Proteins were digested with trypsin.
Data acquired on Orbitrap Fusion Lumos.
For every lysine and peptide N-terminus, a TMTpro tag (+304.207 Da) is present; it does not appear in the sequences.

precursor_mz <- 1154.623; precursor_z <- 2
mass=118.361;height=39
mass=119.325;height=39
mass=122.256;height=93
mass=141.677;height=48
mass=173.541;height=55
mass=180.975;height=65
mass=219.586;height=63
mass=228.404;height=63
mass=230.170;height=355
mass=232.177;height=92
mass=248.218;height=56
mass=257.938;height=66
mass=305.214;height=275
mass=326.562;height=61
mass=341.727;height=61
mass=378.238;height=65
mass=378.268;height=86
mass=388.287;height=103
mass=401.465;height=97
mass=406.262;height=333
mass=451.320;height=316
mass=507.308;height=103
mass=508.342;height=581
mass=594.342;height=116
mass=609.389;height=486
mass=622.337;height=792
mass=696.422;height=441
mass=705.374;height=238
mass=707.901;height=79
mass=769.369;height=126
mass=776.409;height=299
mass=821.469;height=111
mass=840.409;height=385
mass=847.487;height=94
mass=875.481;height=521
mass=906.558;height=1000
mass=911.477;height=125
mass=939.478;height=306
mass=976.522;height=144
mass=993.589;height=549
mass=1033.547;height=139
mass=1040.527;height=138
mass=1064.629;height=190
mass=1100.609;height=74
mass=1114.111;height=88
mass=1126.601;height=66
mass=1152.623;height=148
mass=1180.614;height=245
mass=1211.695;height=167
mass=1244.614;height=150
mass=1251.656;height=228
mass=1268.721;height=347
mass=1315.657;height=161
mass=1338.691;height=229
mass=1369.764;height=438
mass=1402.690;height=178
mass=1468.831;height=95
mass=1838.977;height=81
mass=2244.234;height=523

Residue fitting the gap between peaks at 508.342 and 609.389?
Gap of 101.047 observed, consistent with residue mass 101.048 for threonine (T).

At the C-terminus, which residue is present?
Lysine, K.

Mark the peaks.
y6 906.558; b3 622.337; y2 508.342; y7 993.589; b6-CH4SO 875.481; y3 609.389; y4 696.422; y11 1369.764; b5 840.409; y10 1268.721; b1 406.262; y1 451.320; b6 939.478; b5-CH4SO 776.409; whole tag 305.214; b9-CH4SO 1180.614; b4-CH4SO 705.374; b11-CH4SO 1338.691; b10-CH4SO 1251.656; y8 1064.629; b11 1402.690; y9 1211.695; b10 1315.657; b9 1244.614; b7-CH4SO 976.522; b8-CH4SO 1033.547; b7 1040.527; b4 769.369; a6 911.477; a3 594.342; b2 507.308; y12 1468.831; a1 378.268; y16-CH4SO 1838.977

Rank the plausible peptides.
TTDM[Oxidation]AVTGFASPLSTGK
Confidence in the match: very high

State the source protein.
Collagen alpha-1(XV) chain (Col15a1, O35206), residues 1323 to 1339.